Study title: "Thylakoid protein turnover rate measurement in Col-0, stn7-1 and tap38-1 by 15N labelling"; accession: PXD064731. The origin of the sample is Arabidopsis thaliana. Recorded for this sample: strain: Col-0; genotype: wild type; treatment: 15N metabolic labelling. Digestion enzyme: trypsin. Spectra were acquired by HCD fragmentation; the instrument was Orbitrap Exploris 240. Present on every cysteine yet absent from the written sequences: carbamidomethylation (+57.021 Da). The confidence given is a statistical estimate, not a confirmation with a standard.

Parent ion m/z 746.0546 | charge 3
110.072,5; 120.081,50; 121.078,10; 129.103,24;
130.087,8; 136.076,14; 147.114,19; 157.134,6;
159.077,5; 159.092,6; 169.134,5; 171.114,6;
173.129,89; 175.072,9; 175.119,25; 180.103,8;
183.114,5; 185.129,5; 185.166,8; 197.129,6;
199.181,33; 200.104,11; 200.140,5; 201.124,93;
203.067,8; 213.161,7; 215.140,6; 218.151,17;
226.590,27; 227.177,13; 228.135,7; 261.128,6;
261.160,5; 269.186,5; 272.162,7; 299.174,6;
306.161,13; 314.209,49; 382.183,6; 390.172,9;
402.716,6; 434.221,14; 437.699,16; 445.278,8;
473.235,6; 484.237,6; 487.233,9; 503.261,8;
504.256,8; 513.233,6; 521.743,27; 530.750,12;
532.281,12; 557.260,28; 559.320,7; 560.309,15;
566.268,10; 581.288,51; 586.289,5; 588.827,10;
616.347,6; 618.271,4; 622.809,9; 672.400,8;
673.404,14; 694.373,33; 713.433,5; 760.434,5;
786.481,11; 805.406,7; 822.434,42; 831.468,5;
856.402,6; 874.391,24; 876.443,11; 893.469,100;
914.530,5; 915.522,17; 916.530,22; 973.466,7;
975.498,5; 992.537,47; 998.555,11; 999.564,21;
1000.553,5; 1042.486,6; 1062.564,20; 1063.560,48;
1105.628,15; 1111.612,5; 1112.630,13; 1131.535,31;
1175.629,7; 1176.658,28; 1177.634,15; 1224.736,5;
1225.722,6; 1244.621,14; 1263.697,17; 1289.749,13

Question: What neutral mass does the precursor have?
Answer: Result 2235.142 Da; calc: (m/z − 1.00728) × 3.

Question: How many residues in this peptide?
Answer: Residue count: 20.

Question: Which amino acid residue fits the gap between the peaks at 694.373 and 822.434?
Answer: Measured gap 128.061 versus residue mass 128.059: a match to glutamine (Q).

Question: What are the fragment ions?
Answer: {"imm. F": 120.081, "int(AL-CO)": 157.134, "int(SA)": 159.077, "int(VA)": 171.114, "a2": 175.072, "y1": 175.119, "int(AL)": 185.129, "int(LV-CO)": 185.166, "int(AQ)": 200.104, "int(QV-CO)": 200.140, "b2": 203.067, "int(LV)": 213.161, "int(QV)": 228.135, "int(IF)": 261.160, "int(SAL)": 272.162, "int(VAQ)": 299.174, "y2": 306.161, "y3": 434.221, "b8++": 437.699, "b9++": 487.233, "b10-H2O++": 521.743, "b10++": 530.750, "b11-H2O++": 557.260, "b11++": 566.268, "y4": 581.288, "y10++": 588.827, "b6": 618.271, "b12++": 622.809, "y5": 694.373, "y6-NH3": 805.406, "y6": 822.434, "b8": 874.391, "y7-NH3": 876.443, "y7": 893.469, "b9": 973.466, "y8-NH3": 975.498, "y8": 992.537, "b10-H2O": 1042.486, "y9": 1105.628, "b11": 1131.535, "y10": 1176.658, "b12": 1244.621, "y11": 1263.697}

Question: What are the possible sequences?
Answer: DSGKTEQQVSALVAQIFQMR (confidence 0.99)

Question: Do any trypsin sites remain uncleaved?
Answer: Missed after K4; count 1.